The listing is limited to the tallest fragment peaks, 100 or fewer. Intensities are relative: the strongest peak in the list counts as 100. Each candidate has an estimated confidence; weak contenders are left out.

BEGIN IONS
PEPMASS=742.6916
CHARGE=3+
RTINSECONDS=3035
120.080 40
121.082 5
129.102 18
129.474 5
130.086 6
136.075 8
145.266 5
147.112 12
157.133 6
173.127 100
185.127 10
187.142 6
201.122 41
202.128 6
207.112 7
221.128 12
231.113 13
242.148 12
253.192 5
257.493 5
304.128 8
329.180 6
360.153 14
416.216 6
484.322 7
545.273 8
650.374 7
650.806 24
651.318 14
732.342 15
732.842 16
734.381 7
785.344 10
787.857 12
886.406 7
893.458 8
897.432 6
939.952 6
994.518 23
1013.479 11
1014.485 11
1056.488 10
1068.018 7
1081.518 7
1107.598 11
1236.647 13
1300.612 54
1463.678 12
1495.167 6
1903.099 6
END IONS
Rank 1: TVFSSLQYPFGLTHDEEQK (confidence 90%)
Chemical formula: C101H148N24O33; Monoisotopic mass: 2225.0641 Da; Share of listed intensity explained: 64%; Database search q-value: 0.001; Protein: Nidogen (nid-1, Q93791); Organism: Caenorhabditis elegans; Measured neutral mass: 2225.053 Da; Order not fixed by the main ion series: T1-V2, S4-Q7, P9-F10, G11-L12, H14-Q18
Peaks accounted for: [(120.080, "F immonium"), (121.082, "F immonium 13C"), (129.102, "y1-H2O"), (130.086, "y1-NH3"), (136.075, "Y immonium"), (147.112, "y1"), (173.127, "a2"), (201.122, "b2"), (242.148, "internal LQ"), (329.180, "internal SLQ"), (416.216, "internal SSLQ"), (650.806, "y11 2+"), (732.342, "y12 2+"), (732.842, "y12 2+ 13C"), (785.344, "y6"), (787.857, "y13-NH3 2+"), (886.406, "y7"), (939.952, "y16 2+"), (1013.479, "y17 2+"), (1056.488, "y9"), (1300.612, "y11"), (1463.678, "y12")]

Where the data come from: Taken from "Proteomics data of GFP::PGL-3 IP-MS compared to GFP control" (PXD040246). The sample was obtained from Caenorhabditis elegans. The sample: material: embryos; treatment: heat stress (26 °C); extract: GFP-Trap immunoprecipitation. The peptides result from digestion with trypsin. Fragment spectra were generated by HCD and measured on Orbitrap Exploris 480.